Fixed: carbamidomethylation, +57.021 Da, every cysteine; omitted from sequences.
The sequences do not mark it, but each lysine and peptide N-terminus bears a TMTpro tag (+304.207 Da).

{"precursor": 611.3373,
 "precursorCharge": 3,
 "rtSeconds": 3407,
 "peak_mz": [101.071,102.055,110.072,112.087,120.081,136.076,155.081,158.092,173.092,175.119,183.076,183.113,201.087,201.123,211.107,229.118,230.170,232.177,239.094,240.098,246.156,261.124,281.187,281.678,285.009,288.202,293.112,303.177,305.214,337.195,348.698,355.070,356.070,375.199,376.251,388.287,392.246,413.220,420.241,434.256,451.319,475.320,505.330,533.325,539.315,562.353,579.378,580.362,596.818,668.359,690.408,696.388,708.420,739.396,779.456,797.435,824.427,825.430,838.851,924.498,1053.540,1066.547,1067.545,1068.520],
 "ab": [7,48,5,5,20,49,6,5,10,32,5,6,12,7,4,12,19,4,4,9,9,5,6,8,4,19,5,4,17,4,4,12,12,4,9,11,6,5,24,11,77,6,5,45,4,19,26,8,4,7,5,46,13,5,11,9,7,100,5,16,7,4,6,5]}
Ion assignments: 101.071 = Imm-Q; 102.055 = Imm-E; 136.076 = Imm-Y; 173.092 = int. EA-28; 183.076 = int. EA-18; 201.087 = int. EA; 201.123 = int. EV-28; 211.107 = int. EV-18; 229.118 = int. EV; 281.678 = y2-17^2; 293.112 = int. YE; 305.214 = cleaved tag; 392.246 = a1; 420.241 = b1; 451.319 = y1; 505.330 = a2; 533.325 = b2; 562.353 = y2-17; 579.378 = y2; 690.408 = y3-18; 696.388 = b3; 708.420 = y3; 779.456 = y4; 797.435 = a4; 825.430 = b4; 924.498 = b5; 1053.540 = b6
Potential peptides: {"DIYEVEAEQK": "99%"}
Theoretical neutral mass: 1830.9860 Da | Error: +2.2 ppm | Matched intensity: 67% | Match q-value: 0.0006 | Measured neutral mass: 1830.990 Da

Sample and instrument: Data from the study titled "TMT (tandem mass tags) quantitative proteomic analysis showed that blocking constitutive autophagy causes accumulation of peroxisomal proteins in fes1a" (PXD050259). The sample analysed here came from Arabidopsis thaliana. The study asks how autophagy contributes to acquired thermotolerance in Arabidopsis lacking the HSP70 co-chaperone FES1a. atg7 and atg7 fes1a seedlings were heat-acclimated, exposed to lethal heat stress and allowed to recover for 24 h, with unstressed seedlings as controls, in three biological replicates. Proteomes were compared by TMT quantitative proteomics. Nine-day-old seedlings were lysed in SDT buffer, digested with trypsin by FASP, and 100 µg peptides per sample were TMT-labelled. The pooled peptides were fractionated and analysed by LC-MS/MS on a Q Exactive HF. The sample: material: seedlings; medium: MS solid medium. The digest was prepared with trypsin. Note that the data were acquired on Q Exactive HF with HCD fragmentation.